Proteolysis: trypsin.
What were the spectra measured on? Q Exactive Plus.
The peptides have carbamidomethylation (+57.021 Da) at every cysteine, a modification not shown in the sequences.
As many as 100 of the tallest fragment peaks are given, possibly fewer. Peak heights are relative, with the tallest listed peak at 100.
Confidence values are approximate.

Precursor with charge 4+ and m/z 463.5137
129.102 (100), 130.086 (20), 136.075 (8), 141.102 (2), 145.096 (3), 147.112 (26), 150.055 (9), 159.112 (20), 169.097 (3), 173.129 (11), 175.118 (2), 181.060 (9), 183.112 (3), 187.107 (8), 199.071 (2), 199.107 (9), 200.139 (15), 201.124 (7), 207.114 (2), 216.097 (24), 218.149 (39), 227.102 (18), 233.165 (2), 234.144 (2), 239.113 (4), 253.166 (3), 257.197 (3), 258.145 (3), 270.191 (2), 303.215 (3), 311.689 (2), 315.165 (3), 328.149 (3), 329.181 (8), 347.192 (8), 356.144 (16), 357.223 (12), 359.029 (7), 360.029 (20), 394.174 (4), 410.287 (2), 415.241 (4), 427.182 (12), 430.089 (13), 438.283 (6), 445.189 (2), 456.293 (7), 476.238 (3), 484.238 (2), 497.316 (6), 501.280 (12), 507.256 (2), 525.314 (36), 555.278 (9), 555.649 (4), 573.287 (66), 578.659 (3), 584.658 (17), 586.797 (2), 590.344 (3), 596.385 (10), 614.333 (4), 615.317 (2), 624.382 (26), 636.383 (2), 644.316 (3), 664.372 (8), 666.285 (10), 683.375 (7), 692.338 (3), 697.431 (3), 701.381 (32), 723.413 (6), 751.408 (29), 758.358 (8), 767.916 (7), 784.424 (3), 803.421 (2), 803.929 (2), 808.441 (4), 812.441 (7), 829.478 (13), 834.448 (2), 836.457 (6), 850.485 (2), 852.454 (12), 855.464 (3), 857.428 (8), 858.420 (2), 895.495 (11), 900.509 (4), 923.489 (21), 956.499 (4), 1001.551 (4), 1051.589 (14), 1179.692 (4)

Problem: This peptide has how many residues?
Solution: Residues: 17.

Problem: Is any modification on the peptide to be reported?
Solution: Nope.

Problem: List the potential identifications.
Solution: {"VSIRPAPETAKKPEEAK": "confident, 99%"}

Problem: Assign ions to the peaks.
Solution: 147.112: y1, 218.149: y2, 347.192: y3, 476.238: y4, 573.287: y5, 701.381: y6, 829.478: y7, 415.241: y7^2, 900.509: y8, 1001.551: y9, 501.280: y9^2, 614.333: y11^2, 555.649: y15^3, 584.658: y16^3, 187.107: b2, 456.293: b4, 624.382: b6, 129.102: y1-18, 130.086: y1-17, 200.139: y2-18, 201.124: y2-17, 329.181: y3-18, 555.278: y5-18, 683.375: y6-18, 767.916: y14-17^2, 169.097: b2-18, 438.283: b4-18, 808.441: b15-18^2, 159.112: a2, 596.385: a6, 328.149: internal PET, 356.144: internal PEE, 357.223: internal SIR, 427.182: internal PEEA, 484.238: internal KPEE

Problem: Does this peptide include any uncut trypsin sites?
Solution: 1, after K11.

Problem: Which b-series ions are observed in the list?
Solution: b2, b4 and b6.

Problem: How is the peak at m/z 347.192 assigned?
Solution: It is y3 at m/z 347.192: the last 3 residues (EAK), charge 1+.